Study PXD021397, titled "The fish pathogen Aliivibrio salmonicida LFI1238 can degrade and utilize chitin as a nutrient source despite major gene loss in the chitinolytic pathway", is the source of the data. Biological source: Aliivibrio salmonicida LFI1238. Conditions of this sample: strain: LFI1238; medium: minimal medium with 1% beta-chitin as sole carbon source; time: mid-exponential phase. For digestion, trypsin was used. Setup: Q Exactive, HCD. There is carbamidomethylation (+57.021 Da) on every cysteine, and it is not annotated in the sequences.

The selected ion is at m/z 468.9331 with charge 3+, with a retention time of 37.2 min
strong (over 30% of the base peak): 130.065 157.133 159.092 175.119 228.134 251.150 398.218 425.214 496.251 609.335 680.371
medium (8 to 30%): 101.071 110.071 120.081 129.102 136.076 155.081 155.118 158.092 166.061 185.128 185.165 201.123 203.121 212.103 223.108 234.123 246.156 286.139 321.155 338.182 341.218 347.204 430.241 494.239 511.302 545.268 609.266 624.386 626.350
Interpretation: VQLVEGVALASYR (99%)
Calculated monoisotopic mass: 1403.7773 Da
Matched intensity: 39%
Measured neutral mass: 1403.777 Da
Residues whose order the peaks leave open: V1-Q2, V4-G6
Fragment ions:
- 101.071: immonium Q
- 136.076: immonium Y
- 158.092: y1-NH3
- 175.119: y1
- 228.134: b2
- 286.139: int. VEG
- 321.155: y2-NH3
- 338.182: y2
- 341.218: b3
- 425.214: y3
- 496.251: y4
- 609.335: y5
- 626.350: b6
- 680.371: y6
Looks chimeric with: IHFIIPGGAGGGWDM(ox)TAR [z=4] - y2 246.156, b2 251.150, y3 347.204, b3 398.218, y4 494.239, b4 511.302, y5 609.266, b5 624.386